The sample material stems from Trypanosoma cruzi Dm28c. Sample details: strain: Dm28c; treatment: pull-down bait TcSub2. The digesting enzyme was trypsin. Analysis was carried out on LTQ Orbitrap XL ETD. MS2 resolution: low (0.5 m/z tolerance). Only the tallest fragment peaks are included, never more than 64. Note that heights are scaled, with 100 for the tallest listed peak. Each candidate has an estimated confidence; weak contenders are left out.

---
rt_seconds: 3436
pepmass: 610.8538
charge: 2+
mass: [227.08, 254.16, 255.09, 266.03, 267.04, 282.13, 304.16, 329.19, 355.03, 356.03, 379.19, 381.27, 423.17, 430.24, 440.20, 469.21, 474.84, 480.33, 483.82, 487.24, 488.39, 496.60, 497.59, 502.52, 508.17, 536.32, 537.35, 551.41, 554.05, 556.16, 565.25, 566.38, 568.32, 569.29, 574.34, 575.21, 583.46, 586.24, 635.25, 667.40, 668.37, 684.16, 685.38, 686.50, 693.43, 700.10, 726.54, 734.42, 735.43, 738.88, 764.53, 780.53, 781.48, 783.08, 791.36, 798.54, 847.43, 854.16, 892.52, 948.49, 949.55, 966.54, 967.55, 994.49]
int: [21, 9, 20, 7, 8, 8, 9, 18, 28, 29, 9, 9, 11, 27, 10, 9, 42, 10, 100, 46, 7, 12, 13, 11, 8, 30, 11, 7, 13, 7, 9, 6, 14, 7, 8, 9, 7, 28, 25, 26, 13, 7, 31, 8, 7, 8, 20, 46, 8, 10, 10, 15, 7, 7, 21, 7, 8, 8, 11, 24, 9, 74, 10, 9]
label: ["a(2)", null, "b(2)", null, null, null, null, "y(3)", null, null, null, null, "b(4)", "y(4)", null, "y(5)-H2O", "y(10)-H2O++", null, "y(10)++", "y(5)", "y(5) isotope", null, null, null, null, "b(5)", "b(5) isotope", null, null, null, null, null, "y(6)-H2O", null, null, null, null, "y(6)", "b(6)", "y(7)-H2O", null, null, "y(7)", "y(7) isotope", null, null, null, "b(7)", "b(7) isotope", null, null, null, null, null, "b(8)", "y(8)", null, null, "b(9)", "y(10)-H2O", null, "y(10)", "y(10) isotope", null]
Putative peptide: (+26.02)-EVPAIVVGTPGR
Match confidence: probable
Modified residues: an acetaldehyde adduct on the N-terminus
Calculated mass: 1219.6925 Da
Precursor mass error: +0.5 ppm
Share of listed intensity explained: 63%
Source protein: RNA helicase (TCDM_04204, V5B1V6)
Protein positions: 160-171
Precursor neutral mass: 1219.693 Da
Order not shown by the fragments: E1-V2, P3-A4, P10-R12